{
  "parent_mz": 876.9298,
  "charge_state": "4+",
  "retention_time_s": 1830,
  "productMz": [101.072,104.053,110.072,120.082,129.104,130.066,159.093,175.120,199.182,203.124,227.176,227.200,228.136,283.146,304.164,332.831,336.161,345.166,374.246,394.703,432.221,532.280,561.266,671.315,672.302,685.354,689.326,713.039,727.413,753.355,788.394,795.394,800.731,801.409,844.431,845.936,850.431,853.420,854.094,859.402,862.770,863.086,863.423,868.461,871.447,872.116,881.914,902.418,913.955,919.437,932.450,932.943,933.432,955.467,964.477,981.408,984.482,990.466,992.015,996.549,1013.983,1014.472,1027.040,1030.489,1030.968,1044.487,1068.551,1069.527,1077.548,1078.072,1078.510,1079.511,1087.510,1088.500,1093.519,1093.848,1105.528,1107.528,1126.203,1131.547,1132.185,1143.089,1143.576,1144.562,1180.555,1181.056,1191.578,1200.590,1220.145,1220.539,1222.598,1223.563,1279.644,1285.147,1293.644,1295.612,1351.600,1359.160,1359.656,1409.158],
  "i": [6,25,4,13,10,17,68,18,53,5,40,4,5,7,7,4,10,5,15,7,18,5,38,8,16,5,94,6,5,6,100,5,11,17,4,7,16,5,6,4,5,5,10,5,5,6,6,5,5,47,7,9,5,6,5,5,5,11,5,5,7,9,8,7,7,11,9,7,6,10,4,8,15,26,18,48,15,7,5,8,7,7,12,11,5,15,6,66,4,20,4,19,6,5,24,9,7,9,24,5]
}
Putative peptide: ILFYTGVSHKIGEVHDGQATMDWMVQEQER 90%
Modified residues: none | Chemical formula: C154H234N42O48S2 | Matched intensity: 69% | Cleavages seen: 13 of 29 | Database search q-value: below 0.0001 | Order not fixed by the main ion series: Y4-A19
Labelled peaks: 175.120 -> y(1); 304.164 -> y(2); 432.221 -> y(3); 561.266 -> y(4); 689.326 -> y(5); 345.166 -> y(5)(2+); 788.394 -> y(6); 394.703 -> y(6)(2+); 919.437 -> y(7); 1105.528 -> y(8); 1220.539 -> y(9); 1351.600 -> y(10); 1044.487 -> y(27)(3+); 1093.519 -> y(28)(3+); 227.176 -> b(2); 374.246 -> b(3); 1027.040 -> b(19)(2+); 1077.548 -> b(20)(2+); 1143.089 -> b(21)(2+); 1200.590 -> b(22)(2+); 800.731 -> b(22)(3+); 1293.644 -> b(23)(2+); 862.770 -> b(23)(3+); 1359.160 -> b(24)(2+); 671.315 -> y(5)-H2O; 672.302 -> y(5)-NH3; 336.161 -> y(5)-H2O(2+); 902.418 -> y(7)-NH3; 1087.510 -> y(8)-H2O; 1088.500 -> y(8)-NH3; 1068.551 -> b(20)-H2O(2+); 1191.578 -> b(22)-H2O(2+); 1285.147 -> b(23)-NH3(2+); 199.182 -> a(2); 228.136 -> int(VQ); 101.072 -> imm(Q); 104.053 -> imm(M); 110.072 -> imm(H); 120.082 -> imm(F); 159.093 -> imm(W); 1093.848 -> y(28)(3+) iso1; 1359.656 -> b(24)(2+) iso1

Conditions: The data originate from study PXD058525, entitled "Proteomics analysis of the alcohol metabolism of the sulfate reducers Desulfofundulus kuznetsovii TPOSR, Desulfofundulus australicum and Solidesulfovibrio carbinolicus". Sample conditions: material: cells; genotype: wild type; treatment: electron donor: ethanol; dose: 20 mM; medium: sulfate basal medium with cobalt and vitamin B12; time: mid-exponential phase. The protease here was trypsin. Precursors were fragmented using HCD; instrument: Orbitrap Exploris 480.